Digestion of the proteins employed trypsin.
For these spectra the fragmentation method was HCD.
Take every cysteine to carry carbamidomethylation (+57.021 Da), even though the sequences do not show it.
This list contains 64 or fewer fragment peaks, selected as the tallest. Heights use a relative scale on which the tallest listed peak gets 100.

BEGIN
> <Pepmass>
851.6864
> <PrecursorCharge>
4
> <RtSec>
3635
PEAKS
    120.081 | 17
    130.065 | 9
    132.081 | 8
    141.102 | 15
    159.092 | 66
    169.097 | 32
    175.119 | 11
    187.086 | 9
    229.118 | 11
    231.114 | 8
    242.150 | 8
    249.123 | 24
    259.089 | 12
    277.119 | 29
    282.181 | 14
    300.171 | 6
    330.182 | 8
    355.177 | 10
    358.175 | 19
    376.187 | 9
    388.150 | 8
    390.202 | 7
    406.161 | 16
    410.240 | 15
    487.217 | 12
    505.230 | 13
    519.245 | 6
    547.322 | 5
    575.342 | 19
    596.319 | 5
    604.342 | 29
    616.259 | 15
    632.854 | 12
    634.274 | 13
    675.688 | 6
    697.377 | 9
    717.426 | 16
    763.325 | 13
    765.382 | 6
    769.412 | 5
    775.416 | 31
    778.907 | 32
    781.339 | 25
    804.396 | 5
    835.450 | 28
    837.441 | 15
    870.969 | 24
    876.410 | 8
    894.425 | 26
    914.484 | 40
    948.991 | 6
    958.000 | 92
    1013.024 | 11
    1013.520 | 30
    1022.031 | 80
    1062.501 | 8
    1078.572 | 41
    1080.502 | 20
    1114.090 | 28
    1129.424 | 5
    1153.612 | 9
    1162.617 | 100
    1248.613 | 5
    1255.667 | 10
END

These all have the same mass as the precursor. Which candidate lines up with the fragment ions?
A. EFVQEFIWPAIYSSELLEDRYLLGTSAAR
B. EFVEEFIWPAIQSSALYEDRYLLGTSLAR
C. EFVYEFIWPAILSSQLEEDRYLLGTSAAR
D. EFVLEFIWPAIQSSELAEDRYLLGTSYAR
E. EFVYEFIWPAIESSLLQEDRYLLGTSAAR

Choice B, EFVEEFIWPAIQSSALYEDRYLLGTSLAR.

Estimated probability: 0.99
Identified fragments:
mz,ion
175.119,y1+
547.322,y5+
604.342,y6+
717.426,y7+
575.342,y10++
632.854,y11++
697.377,y12++
778.907,y13++
835.450,y14++
870.969,y15++
914.484,y16++
958.000,y17++
1022.031,y18++
1078.572,y19++
1114.090,y20++
1162.617,y21++
775.416,y21+++
1255.667,y22++
837.441,y22+++
277.119,b2+
376.187,b3+
505.230,b4+
634.274,b5+
781.339,b6+
894.425,b7+
1080.502,b8+
948.991,y17-H2O++
1013.024,y18-H2O++
1013.520,y18-NH3++
1153.612,y21-H2O++
358.175,b3-H2O+
487.217,b4-H2O+
616.259,b5-H2O+
763.325,b6-H2O+
876.410,b7-H2O+
1062.501,b8-H2O+
249.123,a2+
141.102,PA-CO internal
169.097,PA internal
229.118,VE internal
242.150,IQ internal
282.181,PAI internal
300.171,IW internal
355.177,WPA internal
388.150,EEF-H2O internal
390.202,EFI internal
406.161,EEF internal
410.240,PAIQ internal
519.245,EEFI internal
120.081,F immonium
159.092,W immonium